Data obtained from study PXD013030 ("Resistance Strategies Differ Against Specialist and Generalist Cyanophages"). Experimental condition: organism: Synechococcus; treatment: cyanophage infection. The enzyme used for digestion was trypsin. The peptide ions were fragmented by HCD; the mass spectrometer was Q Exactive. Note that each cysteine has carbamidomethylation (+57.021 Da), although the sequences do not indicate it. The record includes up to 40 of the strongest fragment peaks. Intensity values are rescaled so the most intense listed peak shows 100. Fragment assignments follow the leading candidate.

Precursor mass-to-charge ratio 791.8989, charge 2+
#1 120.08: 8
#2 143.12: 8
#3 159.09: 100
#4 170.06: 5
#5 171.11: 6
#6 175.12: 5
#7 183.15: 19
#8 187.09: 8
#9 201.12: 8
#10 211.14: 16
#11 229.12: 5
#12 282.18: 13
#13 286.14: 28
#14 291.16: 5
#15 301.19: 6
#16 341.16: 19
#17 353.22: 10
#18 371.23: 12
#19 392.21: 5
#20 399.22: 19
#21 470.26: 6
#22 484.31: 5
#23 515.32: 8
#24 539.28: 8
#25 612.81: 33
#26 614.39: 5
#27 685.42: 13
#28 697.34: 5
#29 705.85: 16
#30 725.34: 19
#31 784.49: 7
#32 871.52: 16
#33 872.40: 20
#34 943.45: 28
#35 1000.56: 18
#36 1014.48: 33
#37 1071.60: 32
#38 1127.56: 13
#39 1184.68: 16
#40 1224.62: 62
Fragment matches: 120.08 = imm F, 159.09 = imm W, 183.15 = internal-PL-CO, 211.14 = internal-PL, 282.18 = internal-PLA, 291.16 = y3, 341.16 = b3-H2O, 353.22 = internal-PLAA, 392.21 = y4, 539.28 = y5, 612.81 = y12²⁺, 697.34 = y13-NH3²⁺, 705.85 = y13²⁺, 725.34 = y7, 943.45 = y9, 1014.48 = y10, 1127.56 = y11, 1224.62 = y12
Candidate peptides: {"ATWPLAAFGEFTSGK": "confident"}
Modified residues: none
Elemental formula: C75H107N17O21
Calculated mass: 1581.7827 Da
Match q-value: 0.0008
Measured neutral mass: 1581.783 Da
Specificity: one end was not made by the enzyme
Residues the ladder does not order: A1-T2, A7-F8, G9-E10, S13-K15